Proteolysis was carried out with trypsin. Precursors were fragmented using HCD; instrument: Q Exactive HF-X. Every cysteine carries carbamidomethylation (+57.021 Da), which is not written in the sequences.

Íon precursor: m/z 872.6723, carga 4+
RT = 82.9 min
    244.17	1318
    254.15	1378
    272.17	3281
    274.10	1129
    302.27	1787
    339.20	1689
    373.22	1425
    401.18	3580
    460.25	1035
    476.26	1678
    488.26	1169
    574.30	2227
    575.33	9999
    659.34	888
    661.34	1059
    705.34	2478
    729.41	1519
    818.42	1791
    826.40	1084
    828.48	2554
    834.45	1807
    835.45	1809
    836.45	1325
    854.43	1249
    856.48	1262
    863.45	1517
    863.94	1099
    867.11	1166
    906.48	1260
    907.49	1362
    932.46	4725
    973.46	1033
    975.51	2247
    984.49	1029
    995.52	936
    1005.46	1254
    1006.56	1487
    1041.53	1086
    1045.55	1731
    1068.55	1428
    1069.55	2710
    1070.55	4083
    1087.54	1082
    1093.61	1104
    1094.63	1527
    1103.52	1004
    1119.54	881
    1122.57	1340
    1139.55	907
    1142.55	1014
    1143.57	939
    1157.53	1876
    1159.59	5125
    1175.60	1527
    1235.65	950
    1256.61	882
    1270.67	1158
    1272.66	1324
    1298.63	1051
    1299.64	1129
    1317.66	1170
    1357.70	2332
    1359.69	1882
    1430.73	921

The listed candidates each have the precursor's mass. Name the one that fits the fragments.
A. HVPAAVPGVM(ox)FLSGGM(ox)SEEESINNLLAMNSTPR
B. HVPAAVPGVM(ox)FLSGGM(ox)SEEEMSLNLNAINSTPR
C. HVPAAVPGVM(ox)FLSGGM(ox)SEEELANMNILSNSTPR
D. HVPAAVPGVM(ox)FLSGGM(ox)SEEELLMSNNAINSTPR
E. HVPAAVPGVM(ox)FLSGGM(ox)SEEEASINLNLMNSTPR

E
Per candidate, the matched b and y ions number 14 for A, 13 for B, 16 for C, 16 for D and 20 for E.

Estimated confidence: 99%
Annotated peaks: y2+ (272.17); y3+ (373.22); y4+ (460.25); y5+ (574.30); y6+ (705.34); y7+ (818.42); y8+ (932.46); y9+ (1045.55); y10+ (1159.59); y11+ (1272.66); y12+ (1359.69); y13+ (1430.73); b5+ (476.26); b6+ (575.33); b8+ (729.41); b9+ (828.48); b10+ (975.51); b10++ (488.26); b11+ (1122.57); b12+ (1235.65); y10-NH3+ (1142.55); internal VPG (254.15); internal VPAA (339.20); internal PGVM(ox) (401.18); internal PGVM(ox)FL (661.34)